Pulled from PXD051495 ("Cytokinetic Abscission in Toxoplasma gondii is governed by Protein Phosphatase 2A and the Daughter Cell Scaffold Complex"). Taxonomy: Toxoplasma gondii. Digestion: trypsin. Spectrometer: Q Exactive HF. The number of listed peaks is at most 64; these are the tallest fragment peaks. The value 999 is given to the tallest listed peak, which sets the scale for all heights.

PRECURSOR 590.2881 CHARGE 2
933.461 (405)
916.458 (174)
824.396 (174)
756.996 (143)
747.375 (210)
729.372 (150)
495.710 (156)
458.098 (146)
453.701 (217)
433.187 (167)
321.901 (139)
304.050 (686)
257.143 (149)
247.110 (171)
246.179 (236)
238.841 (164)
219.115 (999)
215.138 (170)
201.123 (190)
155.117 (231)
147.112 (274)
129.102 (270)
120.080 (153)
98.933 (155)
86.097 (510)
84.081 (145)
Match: M(+15.99)VWEGTDVVK
Assignment confidence: fair, 70%
Fragment annotation: 84.081 (immonium K-NH3), 129.102 (y1-H2O), 147.112 (y1), 219.115 (a2), 246.179 (y2), 247.110 (b2), 433.187 (b3), 729.372 (y7-H2O), 747.375 (y7), 933.461 (y8)